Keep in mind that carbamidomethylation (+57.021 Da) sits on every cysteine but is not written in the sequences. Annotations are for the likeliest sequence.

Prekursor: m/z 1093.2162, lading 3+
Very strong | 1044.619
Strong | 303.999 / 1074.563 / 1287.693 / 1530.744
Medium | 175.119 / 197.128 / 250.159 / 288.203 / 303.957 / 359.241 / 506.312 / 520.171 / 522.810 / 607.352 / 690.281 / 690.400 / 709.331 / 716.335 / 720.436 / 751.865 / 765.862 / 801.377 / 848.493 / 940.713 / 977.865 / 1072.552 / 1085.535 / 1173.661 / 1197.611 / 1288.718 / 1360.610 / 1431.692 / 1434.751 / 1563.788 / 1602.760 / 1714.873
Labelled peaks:
m/z 175.119: y1 +R
m/z 288.203: y2 +L
m/z 359.241: y3 +A
m/z 506.312: y4 +F
m/z 607.352: y5 +T
m/z 720.436: y6 +L
m/z 848.493: y7 +Q
m/z 1044.619: y9 +PV
m/z 522.810: y9++
m/z 1173.661: y10 +E
m/z 1287.693: y11 +N
m/z 1434.751: y12 +M(ox)
m/z 1563.788: y13 +E
m/z 1360.610: b12
m/z 716.335: b13++ +A
m/z 1530.744: b14 +V
m/z 765.862: b14++
m/z 801.377: b15++ +A
m/z 1714.873: b16 +I
m/z 197.128: internal PV
m/z 520.171: internal EM(ox)NE
Interpretation: LSQTSNVDKEEEAVAIEM(ox)NEPVQLTFALR
Confidence: high, 99%
Other contenders: n/a
Chemical formula: C140H229N37O51S; Monoisotopic mass: 3276.6184 Da; Mass error: +2.6 ppm; Intensity explained: 70%; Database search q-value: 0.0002; Source protein: Proliferating cell nuclear antigen (PCNA, Q3ZBW4)

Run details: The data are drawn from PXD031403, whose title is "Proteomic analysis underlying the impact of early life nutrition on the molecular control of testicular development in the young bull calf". The sample was sourced from Bos taurus. Experimental condition: material: testes parenchyma. Peptides were generated by digestion with trypsin. Instrument: Q Exactive; fragmentation: HCD.